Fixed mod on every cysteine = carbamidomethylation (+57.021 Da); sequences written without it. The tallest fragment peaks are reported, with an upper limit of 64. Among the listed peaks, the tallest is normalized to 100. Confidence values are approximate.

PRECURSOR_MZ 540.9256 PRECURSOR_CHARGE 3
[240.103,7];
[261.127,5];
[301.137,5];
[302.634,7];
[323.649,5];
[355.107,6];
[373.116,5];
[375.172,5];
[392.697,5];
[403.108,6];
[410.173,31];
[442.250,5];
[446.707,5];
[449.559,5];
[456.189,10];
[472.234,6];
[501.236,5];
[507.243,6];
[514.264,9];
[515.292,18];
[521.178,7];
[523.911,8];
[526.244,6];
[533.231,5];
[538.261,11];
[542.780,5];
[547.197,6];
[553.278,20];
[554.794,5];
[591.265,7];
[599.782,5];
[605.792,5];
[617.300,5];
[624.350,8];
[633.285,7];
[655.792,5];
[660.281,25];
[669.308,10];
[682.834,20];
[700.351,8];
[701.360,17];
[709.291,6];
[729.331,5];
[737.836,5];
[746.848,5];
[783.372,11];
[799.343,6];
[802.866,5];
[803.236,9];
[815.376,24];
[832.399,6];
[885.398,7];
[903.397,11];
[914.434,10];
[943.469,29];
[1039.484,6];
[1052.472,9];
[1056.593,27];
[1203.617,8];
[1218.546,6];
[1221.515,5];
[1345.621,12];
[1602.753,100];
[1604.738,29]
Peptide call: QECFLKDFFMQK
Estimated confidence: 99%
Modified residues: only the fixed ones | Molecular formula: C74H109N17O20S2 | Monoisotopic mass: 1619.7476 Da | Precursor mass error: +4.5 ppm | Intensity explained: 29% | Protein's organism: Flavobacterium johnsoniae | Observed mass: 1619.755 Da
Identified fragments:
- 410.173: internal DFF
- 943.469: y7
- 660.281: b5-H2O
- 815.376: y6
- 553.278: y4
- 1345.621: y10-H2O
- 538.261: internal KDFF
- 903.397: b7-H2O
- 1203.617: y9
- 700.351: y5
- 472.234: y7 2+
- 547.197: b4-H2O
- 737.836: b11 2+
- 746.848: y11 2+

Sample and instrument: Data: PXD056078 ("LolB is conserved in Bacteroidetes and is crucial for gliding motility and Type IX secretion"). The origin of the sample is Flavobacterium johnsoniae. Protein cleavage by trypsin. Acquisition instrument: timsTOF Pro.